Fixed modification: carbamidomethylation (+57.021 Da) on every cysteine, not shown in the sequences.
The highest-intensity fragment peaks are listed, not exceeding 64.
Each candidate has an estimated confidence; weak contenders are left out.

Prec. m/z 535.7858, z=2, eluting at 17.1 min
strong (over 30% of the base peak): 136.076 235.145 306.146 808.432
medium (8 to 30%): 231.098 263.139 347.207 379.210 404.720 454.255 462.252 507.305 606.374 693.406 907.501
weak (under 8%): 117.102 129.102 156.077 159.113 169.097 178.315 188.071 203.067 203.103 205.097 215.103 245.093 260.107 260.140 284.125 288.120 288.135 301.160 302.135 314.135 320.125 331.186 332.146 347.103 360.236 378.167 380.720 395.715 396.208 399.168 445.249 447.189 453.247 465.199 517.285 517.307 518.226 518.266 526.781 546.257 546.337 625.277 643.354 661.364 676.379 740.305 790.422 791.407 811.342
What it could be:
  YVDSVKGRF (prob. 99%)
PTMs: none
Molecular formula: C49H75N13O14
Calculated mass: 1069.5556 Da
Explained intensity: 72%
Bond coverage: 7 of 8
Organism: Homo sapiens
Measured neutral mass: 1069.557 Da
Order taken from the database: G7-R8
Annotated peaks: 379.210 is y3, 507.305 is y4, 606.374 is y5, 693.406 is y6, 347.207 is y6(2+), 808.432 is y7, 404.720 is y7(2+), 907.501 is y8, 454.255 is y8(2+), 263.139 is b2, 378.167 is b3, 465.199 is b4, 453.247 is b8(2+), 676.379 is y6-NH3, 790.422 is y7-H2O, 791.407 is y7-NH3, 395.715 is y7-H2O(2+), 396.208 is y7-NH3(2+), 445.249 is y8-H2O(2+), 447.189 is b4-H2O, 546.257 is b5-H2O, 235.145 is a2, 526.781 is precursor-H2O(2+), 203.067 is int. DS, 215.103 is int. VD, 284.125 is int. VDS-H2O, 302.135 is int. VDS, 136.076 is Y immonium

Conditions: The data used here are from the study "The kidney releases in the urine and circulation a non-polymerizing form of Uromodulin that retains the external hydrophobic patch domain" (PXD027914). Sampled organism(s): Homo sapiens. Conditions of this sample: method: Orbitrap Fusion Lumos, chymotrypsin digest, EThcD. Enzyme used for proteolysis: chymotrypsin. MS2 fragmentation method: HCD.